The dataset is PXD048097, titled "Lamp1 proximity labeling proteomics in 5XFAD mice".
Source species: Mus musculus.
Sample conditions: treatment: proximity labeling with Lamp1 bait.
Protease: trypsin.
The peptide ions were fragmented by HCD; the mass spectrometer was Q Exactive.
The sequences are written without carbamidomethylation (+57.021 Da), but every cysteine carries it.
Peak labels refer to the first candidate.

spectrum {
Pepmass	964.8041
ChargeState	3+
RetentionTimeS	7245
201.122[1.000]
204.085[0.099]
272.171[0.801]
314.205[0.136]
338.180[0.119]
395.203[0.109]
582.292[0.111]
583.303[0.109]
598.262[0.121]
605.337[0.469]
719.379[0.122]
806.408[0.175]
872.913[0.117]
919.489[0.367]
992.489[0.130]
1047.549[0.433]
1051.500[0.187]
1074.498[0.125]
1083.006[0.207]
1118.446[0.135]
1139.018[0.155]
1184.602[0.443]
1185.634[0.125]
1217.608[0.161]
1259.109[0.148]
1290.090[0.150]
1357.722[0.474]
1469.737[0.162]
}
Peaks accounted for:
- b2, 201.12
- y5, 605.34
- y10, 1184.60
- y9, 1047.55
- y8, 919.49
- y18++, 1083.01
- y7, 806.41
- y22++, 1290.09
- b3, 314.21
- y18-NH3++, 1074.50
- y6, 719.38
- y2, 338.18
- y15++, 872.91
- y3, 395.20
- b6-NH3, 583.30
Likeliest peptide: SLLSAQQYQEM(+15.99)EGNLHQLSNPLGYR
Confidence: secure
Theoretical neutral mass: 2891.3872 Da; Matched intensity: 59%; Bond coverage: 12 of 24; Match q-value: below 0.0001; Residues whose order the peaks leave open: S1-L2, S4-Q7, Y8-E10, M11-L15, P21-L22, Y24-R25